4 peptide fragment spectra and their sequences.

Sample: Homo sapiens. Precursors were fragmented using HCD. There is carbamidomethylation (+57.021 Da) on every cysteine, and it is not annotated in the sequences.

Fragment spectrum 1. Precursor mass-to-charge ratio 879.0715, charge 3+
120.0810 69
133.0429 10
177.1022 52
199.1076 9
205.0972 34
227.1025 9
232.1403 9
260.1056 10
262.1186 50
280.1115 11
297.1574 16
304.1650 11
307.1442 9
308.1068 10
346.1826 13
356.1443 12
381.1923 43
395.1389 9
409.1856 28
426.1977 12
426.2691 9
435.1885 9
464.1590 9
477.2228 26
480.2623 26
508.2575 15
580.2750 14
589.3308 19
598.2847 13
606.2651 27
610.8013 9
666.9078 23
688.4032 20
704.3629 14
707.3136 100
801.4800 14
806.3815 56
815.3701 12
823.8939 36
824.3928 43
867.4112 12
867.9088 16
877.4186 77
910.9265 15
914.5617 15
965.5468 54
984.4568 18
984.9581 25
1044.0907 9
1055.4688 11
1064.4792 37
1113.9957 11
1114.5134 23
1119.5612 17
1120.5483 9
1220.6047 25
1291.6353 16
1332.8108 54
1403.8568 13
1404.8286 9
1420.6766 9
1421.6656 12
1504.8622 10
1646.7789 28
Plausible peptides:
1. GFGFVCFSSPEEATKAVTEMN(+0.98)GRI | highly likely
Monoisotopic mass: 2634.2094 Da
Mass error: -6.4 ppm
Matched intensity: 43%
Neutral mass: 2634.193 Da
Ion assignments:
120.0810 69 imm(F)
133.0429 10 imm(C(cam))
177.1022 52 a2
199.1076 9 none
205.0972 34 b2
227.1025 9 none
232.1403 9 none
260.1056 10 none
262.1186 50 b3
280.1115 11 none
297.1574 16 none
304.1650 11 internal GFV
307.1442 9 none
308.1068 10 none
346.1826 13 none
356.1443 12 internal PEE
381.1923 43 none
395.1389 9 none
409.1856 28 b4
426.1977 12 none
426.2691 9 none
435.1885 9 none
464.1590 9 none
477.2228 26 none
480.2623 26 none
508.2575 15 b5
580.2750 14 none
589.3308 19 none
598.2847 13 none
606.2651 27 none
610.8013 9 y11++
666.9078 23 none
688.4032 20 none
704.3629 14 none
707.3136 100 none
801.4800 14 none
806.3815 56 none
815.3701 12 b7
823.8939 36 y15++
824.3928 43 y15++ 13C
867.4112 12 y16++
867.9088 16 y16++ 13C
877.4186 77 none
910.9265 15 y17++
914.5617 15 none
965.5468 54 none
984.4568 18 y18++
984.9581 25 y18++ 13C
1044.0907 9 none
1055.4688 11 y19-H2O++
1064.4792 37 y19++
1113.9957 11 y20++
1114.5134 23 none
1119.5612 17 y10
1120.5483 9 none
1220.6047 25 y11
1291.6353 16 y12
1332.8108 54 none
1403.8568 13 none
1404.8286 9 none
1420.6766 9 y13
1421.6656 12 none
1504.8622 10 none
1646.7789 28 y15

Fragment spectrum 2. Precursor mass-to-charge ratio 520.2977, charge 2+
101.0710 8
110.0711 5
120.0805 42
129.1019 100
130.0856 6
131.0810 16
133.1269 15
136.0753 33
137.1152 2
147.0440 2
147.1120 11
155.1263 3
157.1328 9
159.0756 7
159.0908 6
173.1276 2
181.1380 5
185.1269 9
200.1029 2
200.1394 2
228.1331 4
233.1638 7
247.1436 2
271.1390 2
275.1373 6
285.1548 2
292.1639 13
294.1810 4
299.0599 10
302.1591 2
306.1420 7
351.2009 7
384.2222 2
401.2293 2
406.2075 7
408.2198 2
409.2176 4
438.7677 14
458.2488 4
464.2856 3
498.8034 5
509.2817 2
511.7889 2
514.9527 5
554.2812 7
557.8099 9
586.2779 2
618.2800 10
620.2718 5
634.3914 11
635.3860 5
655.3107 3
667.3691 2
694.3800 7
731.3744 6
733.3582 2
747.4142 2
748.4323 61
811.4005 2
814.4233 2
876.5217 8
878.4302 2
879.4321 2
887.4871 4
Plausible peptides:
1. YKNIGLGFK | almost certain
Monoisotopic mass: 1038.5862 Da
Mass error: -5.2 ppm
Matched intensity: 61%
From protein: Small ribosomal subunit protein uS17 (RPS11, P62280)
Neutral mass: 1038.581 Da
Ion assignments:
101.0710 8 none
110.0711 5 none
120.0805 42 imm(F)
129.1019 100 y1-H2O
130.0856 6 y1-NH3
131.0810 16 none
133.1269 15 none
136.0753 33 imm(Y)
137.1152 2 none
147.0440 2 none
147.1120 11 y1
155.1263 3 none
157.1328 9 none
159.0756 7 none
159.0908 6 none
173.1276 2 none
181.1380 5 none
185.1269 9 none
200.1029 2 none
200.1394 2 internal NI-CO
228.1331 4 internal NI
233.1638 7 none
247.1436 2 none
271.1390 2 none
275.1373 6 b2-NH3
285.1548 2 internal NIG
292.1639 13 b2
294.1810 4 y2
299.0599 10 none
302.1591 2 none
306.1420 7 none
351.2009 7 y3
384.2222 2 none
401.2293 2 none
406.2075 7 b3
408.2198 2 none
409.2176 4 none
438.7677 14 y8++
458.2488 4 none
464.2856 3 y4
498.8034 5 none
509.2817 2 none
511.7889 2 precursor-NH3++
514.9527 5 none
554.2812 7 none
557.8099 9 none
586.2779 2 none
618.2800 10 none
620.2718 5 none
634.3914 11 y6
635.3860 5 none
655.3107 3 none
667.3691 2 none
694.3800 7 none
731.3744 6 none
733.3582 2 none
747.4142 2 none
748.4323 61 y7
811.4005 2 none
814.4233 2 none
876.5217 8 y8
878.4302 2 none
879.4321 2 none
887.4871 4 none

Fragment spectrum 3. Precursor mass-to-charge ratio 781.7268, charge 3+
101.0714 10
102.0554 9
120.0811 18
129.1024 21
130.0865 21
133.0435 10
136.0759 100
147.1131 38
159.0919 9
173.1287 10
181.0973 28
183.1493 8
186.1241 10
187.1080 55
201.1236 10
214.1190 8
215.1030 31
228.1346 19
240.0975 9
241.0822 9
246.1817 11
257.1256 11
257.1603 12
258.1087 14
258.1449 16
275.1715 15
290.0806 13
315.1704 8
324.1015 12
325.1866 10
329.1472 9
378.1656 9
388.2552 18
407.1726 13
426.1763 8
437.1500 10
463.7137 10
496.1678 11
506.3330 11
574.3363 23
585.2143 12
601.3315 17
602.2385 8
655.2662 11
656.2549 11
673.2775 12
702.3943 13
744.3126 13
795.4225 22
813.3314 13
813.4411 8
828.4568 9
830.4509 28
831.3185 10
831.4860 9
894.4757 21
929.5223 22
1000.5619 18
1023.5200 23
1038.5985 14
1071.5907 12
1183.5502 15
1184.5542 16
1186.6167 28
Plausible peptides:
1. QEESGAAASLNVDAAVQQWLQK | almost certain
Monoisotopic mass: 2342.1503 Da
Mass error: +3.5 ppm
Matched intensity: 42%
From protein: Chitotriosidase-1 (CHIT1, Q13231)
Neutral mass: 2342.159 Da
Ion assignments:
101.0714 10 a1
102.0554 9 imm(E)
120.0811 18 none
129.1024 21 y1-H2O
130.0865 21 y1-NH3
133.0435 10 none
136.0759 100 none
147.1131 38 y1
159.0919 9 imm(W)
173.1287 10 none
181.0973 28 none
183.1493 8 none
186.1241 10 none
187.1080 55 none
201.1236 10 none
214.1190 8 internal AAA
215.1030 31 none
228.1346 19 none
240.0975 9 b2-H2O
241.0822 9 b2-NH3
246.1817 11 none
257.1256 11 none
257.1603 12 y2-H2O
258.1087 14 b2
258.1449 16 y2-NH3
275.1715 15 y2
290.0806 13 none
315.1704 8 none
324.1015 12 none
325.1866 10 none
329.1472 9 internal NVD
378.1656 9 none
388.2552 18 y3
407.1726 13 none
426.1763 8 none
437.1500 10 none
463.7137 10 none
496.1678 11 none
506.3330 11 none
574.3363 23 y4
585.2143 12 b6-NH3
601.3315 17 none
602.2385 8 b6
655.2662 11 b7-H2O
656.2549 11 b7-NH3
673.2775 12 b7
702.3943 13 y5
744.3126 13 b8
795.4225 22 none
813.3314 13 b9-H2O
813.4411 8 none
828.4568 9 none
830.4509 28 y6
831.3185 10 none
831.4860 9 none
894.4757 21 none
929.5223 22 y7
1000.5619 18 y8
1023.5200 23 none
1038.5985 14 none
1071.5907 12 y9
1183.5502 15 none
1184.5542 16 none
1186.6167 28 y10

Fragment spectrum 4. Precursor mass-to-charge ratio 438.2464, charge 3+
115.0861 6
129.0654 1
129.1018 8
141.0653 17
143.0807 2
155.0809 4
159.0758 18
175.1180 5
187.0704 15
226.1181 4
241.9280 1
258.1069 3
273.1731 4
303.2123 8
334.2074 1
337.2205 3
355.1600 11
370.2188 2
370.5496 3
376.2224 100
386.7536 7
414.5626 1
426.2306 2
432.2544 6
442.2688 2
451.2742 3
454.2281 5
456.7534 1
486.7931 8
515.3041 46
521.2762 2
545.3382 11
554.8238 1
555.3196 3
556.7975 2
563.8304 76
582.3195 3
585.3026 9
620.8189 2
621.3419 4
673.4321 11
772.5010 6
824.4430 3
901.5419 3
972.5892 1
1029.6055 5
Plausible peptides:
1. ADPGAEVKIEKR | almost certain
Monoisotopic mass: 1311.7147 Da
Mass error: +2.1 ppm
Matched intensity: 86%
From protein: E3 ubiquitin-protein ligase HUWE1 (HUWE1, Q7Z6Z7)
Neutral mass: 1311.717 Da
Ion assignments:
115.0861 6 none
129.0654 1 internal GA
129.1018 8 none
141.0653 17 none
143.0807 2 none
155.0809 4 internal PG
159.0758 18 a2
175.1180 5 y1
187.0704 15 b2
226.1181 4 internal PGA
241.9280 1 none
258.1069 3 internal GAE
273.1731 4 y4++
303.2123 8 y2
334.2074 1 none
337.2205 3 y5++
355.1600 11 internal PGAE
370.2188 2 none
370.5496 3 none
376.2224 100 y10+++
386.7536 7 y6++
414.5626 1 y11+++
426.2306 2 none
432.2544 6 y3
442.2688 2 y7-H2O++
451.2742 3 y7++
454.2281 5 internal PGAEV
456.7534 1 none
486.7931 8 y8++
515.3041 46 y9++
521.2762 2 none
545.3382 11 y4
554.8238 1 y10-H2O++
555.3196 3 y10-NH3++
556.7975 2 none
563.8304 76 y10++
582.3195 3 internal PGAEVK
585.3026 9 none
620.8189 2 none
621.3419 4 y11++
673.4321 11 y5
772.5010 6 y6
824.4430 3 none
901.5419 3 y7
972.5892 1 none
1029.6055 5 y9